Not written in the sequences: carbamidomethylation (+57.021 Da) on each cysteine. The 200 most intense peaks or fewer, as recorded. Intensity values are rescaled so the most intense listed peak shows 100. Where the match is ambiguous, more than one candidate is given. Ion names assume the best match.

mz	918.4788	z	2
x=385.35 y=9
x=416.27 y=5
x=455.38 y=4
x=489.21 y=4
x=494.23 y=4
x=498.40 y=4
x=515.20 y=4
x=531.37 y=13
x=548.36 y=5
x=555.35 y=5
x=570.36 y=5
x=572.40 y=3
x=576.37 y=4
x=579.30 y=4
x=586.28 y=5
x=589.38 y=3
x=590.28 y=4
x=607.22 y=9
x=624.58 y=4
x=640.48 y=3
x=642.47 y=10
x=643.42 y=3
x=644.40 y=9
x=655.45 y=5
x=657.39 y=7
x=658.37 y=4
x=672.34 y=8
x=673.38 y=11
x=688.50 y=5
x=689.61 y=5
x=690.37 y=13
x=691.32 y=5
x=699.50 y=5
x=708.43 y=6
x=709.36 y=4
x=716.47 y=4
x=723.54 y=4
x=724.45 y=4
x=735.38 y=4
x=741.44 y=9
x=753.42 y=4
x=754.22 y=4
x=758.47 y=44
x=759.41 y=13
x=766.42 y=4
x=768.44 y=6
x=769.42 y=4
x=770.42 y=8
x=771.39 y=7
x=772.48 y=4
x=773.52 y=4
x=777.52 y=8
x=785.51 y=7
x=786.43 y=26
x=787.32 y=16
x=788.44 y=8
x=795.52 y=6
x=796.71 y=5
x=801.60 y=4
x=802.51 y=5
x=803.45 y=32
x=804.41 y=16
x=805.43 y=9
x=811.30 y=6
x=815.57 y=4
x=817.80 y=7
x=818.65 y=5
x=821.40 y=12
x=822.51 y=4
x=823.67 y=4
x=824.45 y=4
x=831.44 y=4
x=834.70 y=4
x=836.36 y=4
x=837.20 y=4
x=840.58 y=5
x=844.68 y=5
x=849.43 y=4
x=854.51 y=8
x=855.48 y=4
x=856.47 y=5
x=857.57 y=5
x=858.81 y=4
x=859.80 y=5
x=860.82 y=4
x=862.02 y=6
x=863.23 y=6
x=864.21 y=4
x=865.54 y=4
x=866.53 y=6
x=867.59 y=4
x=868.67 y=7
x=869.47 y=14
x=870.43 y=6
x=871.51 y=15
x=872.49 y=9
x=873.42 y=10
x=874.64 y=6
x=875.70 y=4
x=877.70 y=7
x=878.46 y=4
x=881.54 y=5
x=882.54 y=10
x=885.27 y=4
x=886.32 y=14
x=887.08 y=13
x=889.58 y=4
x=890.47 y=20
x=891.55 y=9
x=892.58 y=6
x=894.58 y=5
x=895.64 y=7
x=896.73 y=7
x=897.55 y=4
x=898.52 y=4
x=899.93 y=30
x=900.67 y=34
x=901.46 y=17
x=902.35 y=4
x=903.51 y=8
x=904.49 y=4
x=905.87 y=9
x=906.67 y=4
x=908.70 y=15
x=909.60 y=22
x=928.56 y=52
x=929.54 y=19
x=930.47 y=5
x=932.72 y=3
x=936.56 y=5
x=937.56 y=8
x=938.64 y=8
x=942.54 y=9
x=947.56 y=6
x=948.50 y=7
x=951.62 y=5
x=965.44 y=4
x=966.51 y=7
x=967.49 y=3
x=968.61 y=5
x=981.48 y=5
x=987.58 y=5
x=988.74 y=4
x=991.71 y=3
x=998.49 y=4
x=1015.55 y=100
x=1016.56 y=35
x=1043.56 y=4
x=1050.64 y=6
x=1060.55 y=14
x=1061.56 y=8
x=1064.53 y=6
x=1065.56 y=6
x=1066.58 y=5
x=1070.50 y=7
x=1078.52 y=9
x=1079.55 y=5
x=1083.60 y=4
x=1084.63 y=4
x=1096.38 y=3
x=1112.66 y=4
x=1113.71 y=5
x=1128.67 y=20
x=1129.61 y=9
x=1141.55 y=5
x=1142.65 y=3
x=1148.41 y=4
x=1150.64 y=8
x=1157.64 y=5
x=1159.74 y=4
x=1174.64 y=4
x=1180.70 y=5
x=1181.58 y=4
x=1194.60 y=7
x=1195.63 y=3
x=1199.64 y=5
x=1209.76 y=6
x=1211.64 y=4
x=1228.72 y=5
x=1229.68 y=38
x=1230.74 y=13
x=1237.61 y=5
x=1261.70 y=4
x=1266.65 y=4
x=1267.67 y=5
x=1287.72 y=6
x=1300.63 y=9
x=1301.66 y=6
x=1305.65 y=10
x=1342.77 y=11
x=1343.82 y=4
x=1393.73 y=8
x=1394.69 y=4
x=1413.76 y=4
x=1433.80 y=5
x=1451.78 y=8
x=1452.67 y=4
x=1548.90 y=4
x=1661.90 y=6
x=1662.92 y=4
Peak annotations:
416.27 → y3
531.37 → y4
644.40 → y5
758.47 → y6
871.51 → y7
928.56 → y8
1015.55 → y9
1128.67 → y10
1229.68 → y11
1342.77 → y12
494.23 → b4
607.22 → b5
708.43 → b6
821.40 → b7
965.44 → b9
1078.52 → b10
1305.65 → b12
1661.90 → b15
741.44 → y6-NH3
854.51 → y7-NH3
589.38 → b5-H2O
590.28 → b5-NH3
690.37 → b6-H2O
803.45 → b7-H2O
890.47 → b8-H2O
948.50 → b9-NH3
1060.55 → b10-H2O
1174.64 → b11-H2O
1287.72 → b12-H2O
579.30 → a5
909.60 → prec-H2O++
759.41 → y6 isotope
822.51 → b7 isotope
855.48 → y7-NH3 isotope
872.49 → y7 isotope
891.55 → b8-H2O isotope
929.54 → y8 isotope
1016.56 → y9 isotope
1079.55 → b10 isotope
1129.61 → y10 isotope
1230.74 → y11 isotope
1343.82 → y12 isotope
1662.92 → b15 isotope
Ranking: {"SNEYLTISGINLDQLR": "almost certain, 99%"}
Molecular formula: C79H130N22O28
Error: +0.3 ppm
Share of listed intensity explained: 40%
Backbone bonds with an ion: 11 of 15
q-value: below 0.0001
Precursor neutral mass: 1834.943 Da
Residues whose order the peaks leave open: S1-Y4, Q14-L15

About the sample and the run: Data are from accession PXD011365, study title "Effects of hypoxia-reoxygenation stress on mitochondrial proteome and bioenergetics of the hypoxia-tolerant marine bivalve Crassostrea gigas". Material from Magallana gigas was analysed. Sample details: material: gill mitochondria; extract: phosphoprotein-enriched mitochondrial proteins. Digestion of the proteins employed trypsin. Fragment m/z values are accurate only to about 0.5.